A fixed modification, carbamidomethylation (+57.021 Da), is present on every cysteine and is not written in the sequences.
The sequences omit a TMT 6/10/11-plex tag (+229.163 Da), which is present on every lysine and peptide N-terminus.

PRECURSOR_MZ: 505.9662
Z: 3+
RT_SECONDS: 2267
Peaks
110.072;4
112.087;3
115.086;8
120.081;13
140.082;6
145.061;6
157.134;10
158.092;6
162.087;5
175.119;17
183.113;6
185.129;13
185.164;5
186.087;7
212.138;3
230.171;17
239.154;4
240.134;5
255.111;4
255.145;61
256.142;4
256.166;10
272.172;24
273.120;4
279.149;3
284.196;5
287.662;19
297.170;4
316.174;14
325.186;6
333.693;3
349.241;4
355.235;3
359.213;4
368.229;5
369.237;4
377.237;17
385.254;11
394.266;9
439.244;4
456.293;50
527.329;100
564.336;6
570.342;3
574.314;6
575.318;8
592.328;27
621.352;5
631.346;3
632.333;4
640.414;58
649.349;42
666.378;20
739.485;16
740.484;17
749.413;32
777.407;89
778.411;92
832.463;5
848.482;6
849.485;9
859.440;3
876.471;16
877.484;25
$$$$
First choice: FQSGQVLAALPR
Chance of being right: 0.99
Mods: only the fixed ones
Chemical formula: C66[13C]4H115N18[15N]O18
Theoretical neutral mass: 1514.8772 Da
Precursor error: -0.3 ppm
Matched intensity: 69%
Bonds covered: 10 of 11
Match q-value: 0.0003
From protein: Carboxypeptidase B2 (CPB2, Q96IY4)
Location: 23-34
Taxon: Homo sapiens
Ion assignments: Imm-R-NH3 = 112.087, Imm-F = 120.081, internal SG = 145.061, internal LA-CO = 157.134, y1-NH3 = 158.092, y1 = 175.119, internal LA = 185.129, internal GQ = 186.087, intact tag = 230.171, y2-NH3 = 255.145, internal LAA = 256.166, y2 = 272.172, internal QSG = 273.120, internal VLA = 284.196, a1 = 349.241, internal VLAA = 355.235, y3-NH3 = 368.229, b1 = 377.237, y3 = 385.254, y4 = 456.293, y5 = 527.329, a3 = 564.336, b3-H2O = 574.314, b3 = 592.328, a4 = 621.352, b4-H2O = 631.346, y6 = 640.414, b4 = 649.349, y7 = 739.485, a5 = 749.413, b5 = 777.407, a6 = 848.482, b6 = 876.471

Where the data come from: In terms of species, the sample is from Homo sapiens. Recorded for this sample: material: vitreous humor. enzyme=trypsin. Precursors were fragmented using HCD; instrument: Orbitrap Exploris 480.